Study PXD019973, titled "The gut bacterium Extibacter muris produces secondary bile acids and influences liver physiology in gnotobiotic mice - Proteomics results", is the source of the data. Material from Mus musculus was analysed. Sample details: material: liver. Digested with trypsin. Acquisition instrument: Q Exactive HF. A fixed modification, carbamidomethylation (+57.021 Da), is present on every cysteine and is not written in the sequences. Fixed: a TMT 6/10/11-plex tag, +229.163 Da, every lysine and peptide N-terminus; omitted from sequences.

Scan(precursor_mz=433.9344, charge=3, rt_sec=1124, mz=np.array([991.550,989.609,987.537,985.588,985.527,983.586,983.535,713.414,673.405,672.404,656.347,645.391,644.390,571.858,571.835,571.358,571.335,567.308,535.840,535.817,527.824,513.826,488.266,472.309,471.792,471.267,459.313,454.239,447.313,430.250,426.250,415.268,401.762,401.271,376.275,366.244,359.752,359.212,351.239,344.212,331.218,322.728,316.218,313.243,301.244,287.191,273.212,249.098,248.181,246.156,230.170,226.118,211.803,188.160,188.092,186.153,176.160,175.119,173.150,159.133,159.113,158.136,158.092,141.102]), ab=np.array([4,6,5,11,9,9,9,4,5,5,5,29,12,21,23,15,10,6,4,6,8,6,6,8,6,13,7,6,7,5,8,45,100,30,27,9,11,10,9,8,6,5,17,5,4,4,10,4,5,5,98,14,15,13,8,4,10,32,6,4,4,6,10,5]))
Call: GKGQPQAR (99%)
Mods: only the fixed ones | Calculated mass: 1298.7825 Da | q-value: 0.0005 | Protein match: Ribosome-recycling factor, mitochondrial (Mrrf, Q9D6S7) | Position in protein: 64-71 | Measured neutral mass: 1298.781 Da | Stretches of unproven order: P5-Q6
Ions assigned:
| m/z | ion |
|---|---|
| 175.119 | y1 |
| 246.156 | y2 |
| 471.267 | y4 |
| 656.347 | y6 |
| 287.191 | b1 |
| 322.728 | b2++ |
| 351.239 | b3++ |
| 415.268 | b4++ |
| 527.824 | b6++ |
| 158.092 | y1-NH3 |
| 454.239 | y4-NH3 |
| 230.170 | intact tag |